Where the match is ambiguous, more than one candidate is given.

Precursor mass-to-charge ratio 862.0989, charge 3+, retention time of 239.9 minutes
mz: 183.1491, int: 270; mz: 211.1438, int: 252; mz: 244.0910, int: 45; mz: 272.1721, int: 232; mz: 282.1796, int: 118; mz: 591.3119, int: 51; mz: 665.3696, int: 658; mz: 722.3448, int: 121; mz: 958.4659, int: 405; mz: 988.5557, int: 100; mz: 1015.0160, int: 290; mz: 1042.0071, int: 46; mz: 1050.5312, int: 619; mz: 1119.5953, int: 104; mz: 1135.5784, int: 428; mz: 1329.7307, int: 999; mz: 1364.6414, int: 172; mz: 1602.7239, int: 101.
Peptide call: AGGEGLAISLITHNDWNLMSSIER
Probability correct: 0.90
PTMs: none | Precursor error: -0.1 ppm | Share of listed intensity explained: 45% | Cleavages seen: 8 of 23 | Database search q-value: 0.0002 | Source protein: ATP-dependent DEAD-box RNA helicase require for 50S ribosomal subunit biogenesis (srmB, Q88ED3) | Location: 337-360 | Organism: Pseudomonas putida | Order not shown by the fragments: A1-L6, S9-I11, T12-H13, N14-D15, W16-L18, S20-R24
Identified fragments:
mz: 183.1491, int: 270 "unassigned"; mz: 211.1438, int: 252 "unassigned"; mz: 244.0910, int: 45 "int GGE"; mz: 272.1721, int: 232 "unassigned"; mz: 282.1796, int: 118 "unassigned"; mz: 591.3119, int: 51 "y5"; mz: 665.3696, int: 658 "unassigned"; mz: 722.3448, int: 121 "y6"; mz: 958.4659, int: 405 "y16^2"; mz: 988.5557, int: 100 "unassigned"; mz: 1015.0160, int: 290 "y17^2"; mz: 1042.0071, int: 46 "y18-NH3^2"; mz: 1050.5312, int: 619 "y18^2"; mz: 1119.5953, int: 104 "unassigned"; mz: 1135.5784, int: 428 "y9"; mz: 1329.7307, int: 999 "unassigned"; mz: 1364.6414, int: 172 "y11"; mz: 1602.7239, int: 101 "y13".

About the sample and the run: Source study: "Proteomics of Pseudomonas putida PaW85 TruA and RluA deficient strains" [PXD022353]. The origin of the sample is Pseudomonas putida KT2440. Sample details: strain: PaW85 (KT2440 isogenic); material: whole cells; genotype: wild type; medium: M9 glucose + casamino acids; time: mid-log phase. Protein cleavage by trypsin. Instrument = LTQ Orbitrap XL.